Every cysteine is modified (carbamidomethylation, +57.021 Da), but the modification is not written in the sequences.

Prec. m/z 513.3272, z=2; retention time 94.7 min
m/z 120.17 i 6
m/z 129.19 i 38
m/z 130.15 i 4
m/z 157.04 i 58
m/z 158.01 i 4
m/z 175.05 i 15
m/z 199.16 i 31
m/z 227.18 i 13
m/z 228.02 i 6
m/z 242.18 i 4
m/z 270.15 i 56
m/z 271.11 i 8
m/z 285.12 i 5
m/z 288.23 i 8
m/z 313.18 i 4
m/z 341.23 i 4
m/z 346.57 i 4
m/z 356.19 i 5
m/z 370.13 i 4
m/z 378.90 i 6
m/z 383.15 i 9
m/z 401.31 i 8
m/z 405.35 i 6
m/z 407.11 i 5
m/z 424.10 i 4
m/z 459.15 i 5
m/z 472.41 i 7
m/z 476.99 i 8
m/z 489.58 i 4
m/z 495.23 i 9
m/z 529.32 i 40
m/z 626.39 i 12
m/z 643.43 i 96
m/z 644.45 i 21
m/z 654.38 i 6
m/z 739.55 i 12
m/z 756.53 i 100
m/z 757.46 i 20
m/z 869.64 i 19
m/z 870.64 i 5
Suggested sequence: (carb)-LIINGALIR, 0.90
Modified residues: carbamylation on the N-terminus
Matched intensity: 79%
Backbone bonds with an ion: 8 of 8
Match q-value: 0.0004
Residues the ladder does not order: none
Annotated peaks:
| m/z | ion |
|---|---|
| 756.53 | y7 |
| 643.43 | y6 |
| 157.04 | b1 |
| 270.15 | b2 |
| 529.32 | y5 |
| 129.19 | a1 |
| 644.45 | y6 13C |
| 757.46 | y7 13C |
| 869.64 | y8 |
| 175.05 | y1 |
| 626.39 | y6-17 |
| 739.55 | y7-17 |
| 383.15 | b3 |
| 288.23 | y2 |
| 401.31 | y3 |
| 472.41 | y4 |
| 378.90 | y7^2 |
| 870.64 | y8 13C |
| 242.18 | a2 |

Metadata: Species of origin: Methylorubrum extorquens PA1. Recorded for this sample: strain: PA1; material: bacterial cells. The protein sample was treated with trypsin for digestion. The fragmentation method was HCD, and the measurements were made on Orbitrap Fusion. Fragment masses are of low resolution, good to about 0.5 m/z.